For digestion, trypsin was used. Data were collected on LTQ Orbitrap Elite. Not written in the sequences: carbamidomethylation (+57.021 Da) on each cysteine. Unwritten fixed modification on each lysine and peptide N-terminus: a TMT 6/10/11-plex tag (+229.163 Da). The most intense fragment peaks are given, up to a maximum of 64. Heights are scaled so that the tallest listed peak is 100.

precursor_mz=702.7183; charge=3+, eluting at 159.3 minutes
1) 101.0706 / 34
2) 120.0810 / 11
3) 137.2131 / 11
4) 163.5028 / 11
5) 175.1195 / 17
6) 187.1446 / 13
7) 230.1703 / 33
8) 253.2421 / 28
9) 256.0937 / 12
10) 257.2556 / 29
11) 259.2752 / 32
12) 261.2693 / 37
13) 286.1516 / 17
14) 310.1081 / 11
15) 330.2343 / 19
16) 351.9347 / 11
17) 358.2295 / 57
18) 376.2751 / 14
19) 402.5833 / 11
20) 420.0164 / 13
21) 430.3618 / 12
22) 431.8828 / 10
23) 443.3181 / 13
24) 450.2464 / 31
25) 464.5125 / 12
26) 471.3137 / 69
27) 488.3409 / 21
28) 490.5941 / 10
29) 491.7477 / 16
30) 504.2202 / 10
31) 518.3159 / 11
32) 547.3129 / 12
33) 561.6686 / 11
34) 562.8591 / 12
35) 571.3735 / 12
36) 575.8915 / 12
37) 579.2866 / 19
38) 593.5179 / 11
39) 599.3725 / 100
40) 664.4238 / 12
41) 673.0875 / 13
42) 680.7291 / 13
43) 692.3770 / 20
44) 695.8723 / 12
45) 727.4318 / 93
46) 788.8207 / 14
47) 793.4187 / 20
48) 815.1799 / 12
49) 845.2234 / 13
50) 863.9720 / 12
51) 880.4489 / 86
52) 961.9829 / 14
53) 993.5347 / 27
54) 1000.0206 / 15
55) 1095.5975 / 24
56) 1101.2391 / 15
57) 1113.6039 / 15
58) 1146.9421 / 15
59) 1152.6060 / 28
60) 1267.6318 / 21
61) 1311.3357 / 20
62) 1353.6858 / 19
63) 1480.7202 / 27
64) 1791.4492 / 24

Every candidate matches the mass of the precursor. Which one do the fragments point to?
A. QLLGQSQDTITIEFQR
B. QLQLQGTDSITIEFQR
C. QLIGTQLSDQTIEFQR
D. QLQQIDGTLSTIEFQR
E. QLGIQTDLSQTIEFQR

Candidate D, QLQQIDGTLSTIEFQR.

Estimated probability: 99%
Interpreted peaks: 101.07 Q immonium, 120.08 F immonium, 175.12 y1, 230.17 intact tag, 286.15 y2-NH3, 330.23 a1, 358.23 b1, 443.32 a2, 450.25 y3, 471.31 b2, 571.37 a3, 579.29 y4, 599.37 b3, 692.38 y5, 727.43 b4, 793.42 y6, 880.45 y7, 993.53 y8, 1095.60 b8-H2O, 1113.60 b8